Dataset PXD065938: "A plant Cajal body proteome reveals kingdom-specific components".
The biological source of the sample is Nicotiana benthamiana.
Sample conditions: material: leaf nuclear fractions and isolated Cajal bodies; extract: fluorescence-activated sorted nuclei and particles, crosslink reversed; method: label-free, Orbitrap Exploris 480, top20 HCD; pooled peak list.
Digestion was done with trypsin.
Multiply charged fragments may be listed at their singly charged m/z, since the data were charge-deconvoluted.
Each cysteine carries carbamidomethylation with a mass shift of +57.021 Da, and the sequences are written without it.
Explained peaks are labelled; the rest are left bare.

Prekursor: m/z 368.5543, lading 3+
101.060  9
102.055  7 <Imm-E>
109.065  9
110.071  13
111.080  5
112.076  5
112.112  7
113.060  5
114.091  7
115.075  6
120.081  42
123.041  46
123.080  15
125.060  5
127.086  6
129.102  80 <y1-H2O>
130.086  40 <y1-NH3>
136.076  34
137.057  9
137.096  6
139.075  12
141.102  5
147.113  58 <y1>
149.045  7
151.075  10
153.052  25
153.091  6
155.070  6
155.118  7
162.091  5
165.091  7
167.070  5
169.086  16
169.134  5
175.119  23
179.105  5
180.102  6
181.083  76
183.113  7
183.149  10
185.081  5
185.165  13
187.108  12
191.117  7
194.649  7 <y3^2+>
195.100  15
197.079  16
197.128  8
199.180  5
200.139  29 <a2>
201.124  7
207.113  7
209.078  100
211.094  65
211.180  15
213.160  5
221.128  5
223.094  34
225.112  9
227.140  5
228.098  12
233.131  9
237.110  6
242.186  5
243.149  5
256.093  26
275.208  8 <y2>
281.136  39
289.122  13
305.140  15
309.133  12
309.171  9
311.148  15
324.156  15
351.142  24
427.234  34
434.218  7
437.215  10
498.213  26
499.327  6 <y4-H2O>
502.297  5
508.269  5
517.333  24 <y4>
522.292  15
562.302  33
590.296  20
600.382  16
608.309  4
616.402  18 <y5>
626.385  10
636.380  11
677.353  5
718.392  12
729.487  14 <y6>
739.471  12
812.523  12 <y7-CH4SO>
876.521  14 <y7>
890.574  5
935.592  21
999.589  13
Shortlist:
1. NIM[Oxidation]LVELKK - 90%
PTMs: oxidation on M3
Chemical formula: C49H90N12O14S
Mass error: -0.9 ppm
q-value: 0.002
Measured neutral mass: 1102.641 Da